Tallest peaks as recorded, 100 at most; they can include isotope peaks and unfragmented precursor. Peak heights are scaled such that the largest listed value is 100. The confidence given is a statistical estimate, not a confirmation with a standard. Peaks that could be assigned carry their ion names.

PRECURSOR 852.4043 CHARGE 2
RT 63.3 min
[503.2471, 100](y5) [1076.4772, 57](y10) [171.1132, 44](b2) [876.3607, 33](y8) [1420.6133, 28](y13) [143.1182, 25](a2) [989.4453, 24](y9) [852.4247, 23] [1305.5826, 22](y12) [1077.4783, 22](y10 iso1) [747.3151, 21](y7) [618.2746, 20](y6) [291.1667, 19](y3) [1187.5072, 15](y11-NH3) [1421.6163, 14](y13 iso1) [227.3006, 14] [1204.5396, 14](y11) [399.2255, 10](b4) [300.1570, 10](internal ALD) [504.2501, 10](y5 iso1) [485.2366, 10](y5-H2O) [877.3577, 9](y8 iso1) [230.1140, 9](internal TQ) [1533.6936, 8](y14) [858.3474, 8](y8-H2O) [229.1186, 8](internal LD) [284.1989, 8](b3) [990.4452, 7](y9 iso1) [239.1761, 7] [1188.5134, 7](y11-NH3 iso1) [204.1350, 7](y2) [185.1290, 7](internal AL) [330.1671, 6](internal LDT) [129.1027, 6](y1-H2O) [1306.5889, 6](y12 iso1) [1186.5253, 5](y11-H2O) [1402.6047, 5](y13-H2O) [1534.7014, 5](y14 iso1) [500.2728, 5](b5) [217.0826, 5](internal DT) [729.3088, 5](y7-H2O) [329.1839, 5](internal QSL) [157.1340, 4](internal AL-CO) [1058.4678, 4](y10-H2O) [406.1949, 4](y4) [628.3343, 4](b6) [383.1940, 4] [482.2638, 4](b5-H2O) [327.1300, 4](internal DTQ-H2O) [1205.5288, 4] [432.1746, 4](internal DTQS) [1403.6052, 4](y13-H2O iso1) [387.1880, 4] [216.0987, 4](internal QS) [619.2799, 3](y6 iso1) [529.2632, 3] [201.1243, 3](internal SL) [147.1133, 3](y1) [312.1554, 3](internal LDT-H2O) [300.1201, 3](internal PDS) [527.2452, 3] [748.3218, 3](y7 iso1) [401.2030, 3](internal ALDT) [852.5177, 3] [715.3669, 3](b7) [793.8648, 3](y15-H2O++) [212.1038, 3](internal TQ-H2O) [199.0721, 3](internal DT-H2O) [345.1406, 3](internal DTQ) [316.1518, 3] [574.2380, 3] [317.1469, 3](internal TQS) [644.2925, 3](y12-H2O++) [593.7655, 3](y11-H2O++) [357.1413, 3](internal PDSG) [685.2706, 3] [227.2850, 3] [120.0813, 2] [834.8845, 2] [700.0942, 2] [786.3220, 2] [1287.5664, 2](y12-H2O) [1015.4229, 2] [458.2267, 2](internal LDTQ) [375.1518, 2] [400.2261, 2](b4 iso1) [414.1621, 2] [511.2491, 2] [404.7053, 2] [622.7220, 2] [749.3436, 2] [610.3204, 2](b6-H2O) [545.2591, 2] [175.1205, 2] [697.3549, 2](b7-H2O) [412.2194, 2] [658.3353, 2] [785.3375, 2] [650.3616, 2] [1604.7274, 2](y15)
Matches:
1. VALDTQSLEEDPDSGK (prob. 99%)
Modified residues: none | Explained intensity: 86% | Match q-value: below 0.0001 | Residues the ladder does not order: none

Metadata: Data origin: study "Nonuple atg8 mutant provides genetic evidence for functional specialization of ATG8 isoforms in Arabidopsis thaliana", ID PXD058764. The biological material was derived from Arabidopsis thaliana. Sample details: strain: Col-0; material: seedlings, 7-day-old; extract: streptavidin pull-down of biotinylated proteins, on-bead trypsin digest. Protein cleavage by trypsin. Acquired on Orbitrap Exploris 480 with HCD.